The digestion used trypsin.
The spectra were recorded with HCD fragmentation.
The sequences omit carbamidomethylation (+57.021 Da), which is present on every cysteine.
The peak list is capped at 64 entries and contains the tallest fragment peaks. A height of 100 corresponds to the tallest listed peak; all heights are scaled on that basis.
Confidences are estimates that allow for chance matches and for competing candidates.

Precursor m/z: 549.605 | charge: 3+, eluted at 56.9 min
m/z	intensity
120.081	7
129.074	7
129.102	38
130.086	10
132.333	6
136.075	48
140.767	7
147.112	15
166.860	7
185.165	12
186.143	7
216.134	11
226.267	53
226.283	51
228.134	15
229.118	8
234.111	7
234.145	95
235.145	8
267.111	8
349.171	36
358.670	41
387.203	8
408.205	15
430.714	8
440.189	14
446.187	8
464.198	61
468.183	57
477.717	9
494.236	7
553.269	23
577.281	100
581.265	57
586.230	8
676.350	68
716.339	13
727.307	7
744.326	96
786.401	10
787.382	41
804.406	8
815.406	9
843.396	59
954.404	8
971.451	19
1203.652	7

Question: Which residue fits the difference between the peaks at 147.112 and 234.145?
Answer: Subtraction gives 87.033, which matches the residue mass of serine (S) (87.032).

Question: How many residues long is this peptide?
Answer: Number of residues: 14.

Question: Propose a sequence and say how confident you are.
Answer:
1. SNEHIYVQVIDDSK (near certain)

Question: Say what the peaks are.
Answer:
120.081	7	none
129.074	7	none
129.102	38	y1-H2O
130.086	10	y1-NH3
132.333	6	none
136.075	48	imm(Y)
140.767	7	none
147.112	15	y1
166.860	7	none
185.165	12	none
186.143	7	none
216.134	11	y2-H2O
226.267	53	none
226.283	51	none
228.134	15	int VQ
229.118	8	int ID
234.111	7	none
234.145	95	y2
235.145	8	none
267.111	8	none
349.171	36	y3
358.670	41	none
387.203	8	none
408.205	15	none
430.714	8	none
440.189	14	a4
446.187	8	y4-H2O
464.198	61	y4
468.183	57	b4
477.717	9	b8-NH3++
494.236	7	int NEHI
553.269	23	a5
577.281	100	y5
581.265	57	b5
586.230	8	none
676.350	68	y6
716.339	13	none
727.307	7	b6-NH3
744.326	96	b6
786.401	10	y7-H2O
787.382	41	y7-NH3
804.406	8	y7
815.406	9	a7
843.396	59	b7
954.404	8	none
971.451	19	b8
1203.652	7	none

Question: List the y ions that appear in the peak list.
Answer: y1, y2, y3, y4, y5, y6 and y7.

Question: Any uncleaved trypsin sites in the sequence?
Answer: None were missed.

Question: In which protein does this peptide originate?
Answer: Large ribosomal subunit protein uL18c (CHLRE_01g052100v5, A8HNJ8, Chlamydomonas reinhardtii), residues 59 to 72.

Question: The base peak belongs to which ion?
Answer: At m/z 577.281 the ion is y5, which denotes the last 5 residues (IDDSK), charge 1+.